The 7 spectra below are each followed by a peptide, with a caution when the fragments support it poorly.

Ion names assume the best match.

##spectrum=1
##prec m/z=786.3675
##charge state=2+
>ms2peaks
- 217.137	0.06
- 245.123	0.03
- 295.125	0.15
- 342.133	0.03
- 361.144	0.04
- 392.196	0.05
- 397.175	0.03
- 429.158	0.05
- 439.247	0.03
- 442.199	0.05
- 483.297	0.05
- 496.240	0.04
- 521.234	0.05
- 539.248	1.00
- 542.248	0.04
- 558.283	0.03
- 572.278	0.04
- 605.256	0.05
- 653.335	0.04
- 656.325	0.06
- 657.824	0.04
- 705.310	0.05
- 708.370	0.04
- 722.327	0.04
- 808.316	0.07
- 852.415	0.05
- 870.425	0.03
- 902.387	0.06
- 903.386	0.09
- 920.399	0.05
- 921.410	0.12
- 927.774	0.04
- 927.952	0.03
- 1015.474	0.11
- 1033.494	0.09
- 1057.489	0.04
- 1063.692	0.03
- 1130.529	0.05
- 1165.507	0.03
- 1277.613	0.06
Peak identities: 295.125 = y2 +FE, 442.199 = y3 +F, 539.248 = y4 +P, 605.256 = b5, 920.399 = b8 +DSL, 1033.494 = b9 +I, 1130.529 = b10 +P, 1277.613 = b11 +F, 521.234 = y4-H2O, 361.144 = b3-H2O, 902.387 = b8-H2O, 903.386 = b8-NH3, 1015.474 = b9-H2O, 392.196 = internal PFF, 429.158 = internal PEDS, 542.248 = internal PEDSL
First choice: YSQPEDSLIPFFE (90%)

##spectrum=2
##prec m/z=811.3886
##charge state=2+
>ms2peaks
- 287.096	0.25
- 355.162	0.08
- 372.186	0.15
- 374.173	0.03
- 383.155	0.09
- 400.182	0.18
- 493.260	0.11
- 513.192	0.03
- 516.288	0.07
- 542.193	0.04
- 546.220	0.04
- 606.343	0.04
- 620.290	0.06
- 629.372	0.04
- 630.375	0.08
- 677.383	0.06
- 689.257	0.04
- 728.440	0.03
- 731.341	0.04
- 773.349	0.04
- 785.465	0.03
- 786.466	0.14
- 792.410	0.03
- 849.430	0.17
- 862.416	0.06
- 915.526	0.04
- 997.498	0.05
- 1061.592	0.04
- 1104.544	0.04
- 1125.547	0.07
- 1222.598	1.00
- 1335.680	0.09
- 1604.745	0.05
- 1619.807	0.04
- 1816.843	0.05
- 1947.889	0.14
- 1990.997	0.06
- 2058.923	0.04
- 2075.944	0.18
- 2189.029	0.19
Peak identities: 493.260 = y5, 606.343 = y6 +I, 677.383 = y7 +A, 792.410 = y8 +D, 849.430 = y9 +G, 1125.547 = y11 +EF, 1222.598 = y12 +P, 1335.680 = y13 +L, 287.096 = b3 +N[Deamidated]GN, 400.182 = b4 +L, 773.349 = b7 +PEF, 383.155 = b4-NH3, 372.186 = a4, 374.173 = internal PEF, 546.220 = internal PEFGD
First choice: N[Deamidated]GNLPEFGDAISTASK (85%); or NGN[Deamidated]LPEFGDAISTASK (10%)
Localization is not certain.

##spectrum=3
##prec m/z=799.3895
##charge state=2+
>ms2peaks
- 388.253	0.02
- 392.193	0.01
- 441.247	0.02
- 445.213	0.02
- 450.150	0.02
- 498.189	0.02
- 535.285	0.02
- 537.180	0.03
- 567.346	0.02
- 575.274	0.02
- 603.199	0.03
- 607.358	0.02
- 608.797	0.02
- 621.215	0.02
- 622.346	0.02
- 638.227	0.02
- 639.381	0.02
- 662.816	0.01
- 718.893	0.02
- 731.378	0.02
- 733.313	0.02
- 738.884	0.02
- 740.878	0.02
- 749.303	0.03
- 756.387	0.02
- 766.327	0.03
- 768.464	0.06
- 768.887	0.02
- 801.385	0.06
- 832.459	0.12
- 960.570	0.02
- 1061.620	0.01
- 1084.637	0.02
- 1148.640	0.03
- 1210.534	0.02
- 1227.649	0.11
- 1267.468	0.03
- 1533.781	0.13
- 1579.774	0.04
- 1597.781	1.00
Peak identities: 388.253 = y3 +IQK, 535.285 = y4 +M[Oxidation], 832.459 = y7 +PSL, 960.570 = y8 +K, 1061.620 = y9 +T, 1148.640 = y10 +S, 450.150 = b3 +C[Cysteinyl]VQ, 537.180 = b4 +S, 638.227 = b5 +T, 766.327 = b6 +K, 1210.534 = b10, 768.464 = y7-CH4SO, 1084.637 = y10-CH4SO, 749.303 = b6-NH3, 1597.781 = parent
First choice: C[Cysteinyl]VQSTKPSLM[Oxidation]IQK (80%)

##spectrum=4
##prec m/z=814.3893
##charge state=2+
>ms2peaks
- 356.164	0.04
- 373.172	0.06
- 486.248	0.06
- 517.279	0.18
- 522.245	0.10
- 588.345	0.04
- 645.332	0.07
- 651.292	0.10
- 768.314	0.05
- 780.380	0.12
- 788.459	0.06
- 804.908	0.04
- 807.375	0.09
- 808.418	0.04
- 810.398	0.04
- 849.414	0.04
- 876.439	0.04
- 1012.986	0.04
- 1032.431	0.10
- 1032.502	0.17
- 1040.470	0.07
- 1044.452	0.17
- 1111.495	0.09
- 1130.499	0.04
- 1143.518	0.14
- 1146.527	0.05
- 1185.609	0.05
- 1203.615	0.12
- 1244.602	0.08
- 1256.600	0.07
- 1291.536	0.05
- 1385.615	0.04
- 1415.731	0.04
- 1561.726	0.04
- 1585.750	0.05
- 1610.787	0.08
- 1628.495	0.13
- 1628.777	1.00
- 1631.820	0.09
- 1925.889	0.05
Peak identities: 517.279 = y4, 645.332 = y6 +GA, 849.414 = y8 +GF, 522.245 = b5, 651.292 = b6 +E, 1040.470 = b10, 1111.495 = b11 +A
First choice: [Delta:H(2)C(2)]-MGLGHEQGFGAPC[Carbamidomethyl]LK (30%)

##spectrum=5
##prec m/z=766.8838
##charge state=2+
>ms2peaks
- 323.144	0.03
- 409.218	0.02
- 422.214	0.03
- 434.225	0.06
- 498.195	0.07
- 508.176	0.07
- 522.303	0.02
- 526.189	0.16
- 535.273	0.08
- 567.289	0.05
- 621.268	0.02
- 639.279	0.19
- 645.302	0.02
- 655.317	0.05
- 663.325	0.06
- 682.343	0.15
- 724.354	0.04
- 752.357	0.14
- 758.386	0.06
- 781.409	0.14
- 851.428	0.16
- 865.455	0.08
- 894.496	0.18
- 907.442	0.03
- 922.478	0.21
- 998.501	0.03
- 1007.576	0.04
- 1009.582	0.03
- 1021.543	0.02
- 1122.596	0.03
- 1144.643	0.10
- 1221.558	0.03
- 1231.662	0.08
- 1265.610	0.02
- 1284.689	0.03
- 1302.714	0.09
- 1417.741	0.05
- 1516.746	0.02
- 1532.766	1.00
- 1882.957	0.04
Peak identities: 434.225 = y4, 535.273 = y5 +T, 682.343 = y6 +F, 781.409 = y7 +V, 894.496 = y8 +L, 1007.576 = y9 +L, 1144.643 = y10 +H, 1231.662 = y11 +S, 1302.714 = y12 +A, 1417.741 = y13 +D, 526.189 = b5, 639.279 = b6 +L, 752.357 = b7 +L, 851.428 = b8 +V, 998.501 = b9 +F, 1284.689 = y12-H2O, 508.176 = b5-H2O, 621.268 = b6-H2O, 498.195 = a5, 1532.766 = parent, 409.218 = internal ASHL
First choice: N[Deamidated]DASHLLVFTTDAK (99%)

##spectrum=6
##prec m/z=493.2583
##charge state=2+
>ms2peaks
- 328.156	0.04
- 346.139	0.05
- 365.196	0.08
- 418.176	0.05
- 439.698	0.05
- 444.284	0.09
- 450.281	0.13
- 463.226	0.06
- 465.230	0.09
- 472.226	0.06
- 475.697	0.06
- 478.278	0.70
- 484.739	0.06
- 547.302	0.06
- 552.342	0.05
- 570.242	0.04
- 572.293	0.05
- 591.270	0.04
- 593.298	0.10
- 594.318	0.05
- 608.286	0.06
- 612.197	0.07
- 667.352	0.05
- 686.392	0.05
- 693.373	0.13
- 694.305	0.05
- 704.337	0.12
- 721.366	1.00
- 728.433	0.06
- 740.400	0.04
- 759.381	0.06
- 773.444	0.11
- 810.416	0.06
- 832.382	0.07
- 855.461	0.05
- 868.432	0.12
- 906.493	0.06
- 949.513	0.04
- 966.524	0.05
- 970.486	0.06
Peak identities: 365.196 = b3 +HIN, 478.278 = b4 +I, 593.298 = b5 +D, 721.366 = b6 +Q, 868.432 = b7 +F, 704.337 = b6-NH3, 450.281 = a4, 693.373 = a6, 484.739 = parent-NH3 2+
First choice: HINIDQFV (95%)

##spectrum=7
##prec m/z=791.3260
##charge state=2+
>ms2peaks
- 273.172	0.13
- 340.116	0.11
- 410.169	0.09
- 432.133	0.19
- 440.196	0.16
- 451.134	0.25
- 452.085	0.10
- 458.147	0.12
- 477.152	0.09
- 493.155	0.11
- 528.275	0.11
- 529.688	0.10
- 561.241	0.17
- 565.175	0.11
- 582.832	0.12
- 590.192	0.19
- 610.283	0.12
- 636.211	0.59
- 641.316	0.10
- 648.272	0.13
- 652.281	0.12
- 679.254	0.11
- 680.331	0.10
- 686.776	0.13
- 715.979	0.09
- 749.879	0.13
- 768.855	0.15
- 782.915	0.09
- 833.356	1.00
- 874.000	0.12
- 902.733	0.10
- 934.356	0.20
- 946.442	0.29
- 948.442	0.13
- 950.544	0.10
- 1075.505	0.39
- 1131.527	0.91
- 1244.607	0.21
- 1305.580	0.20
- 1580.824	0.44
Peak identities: 561.241 = y4, 648.272 = y5 +S, 833.356 = y7 +GQ, 946.442 = y8 +L, 1131.527 = y11 +GGA, 1244.607 = y12 +I, 680.331 = y13 2+ +D, 451.134 = b3 +C[Cysteinyl]DI, 565.175 = b5 +GG, 636.211 = b6 +A
First choice: C[Cysteinyl]DIGGALGQSC[Carbamidomethyl]EPR (90%)

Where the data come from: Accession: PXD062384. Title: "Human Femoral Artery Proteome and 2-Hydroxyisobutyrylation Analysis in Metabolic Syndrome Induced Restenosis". The sample is from Homo sapiens. Proteins were subjected to digestion with trypsin. Acquisition instrument: timsTOF Pro. Peaks come from MaxQuant's processed lists, in which most multiply charged fragments are given as 1+.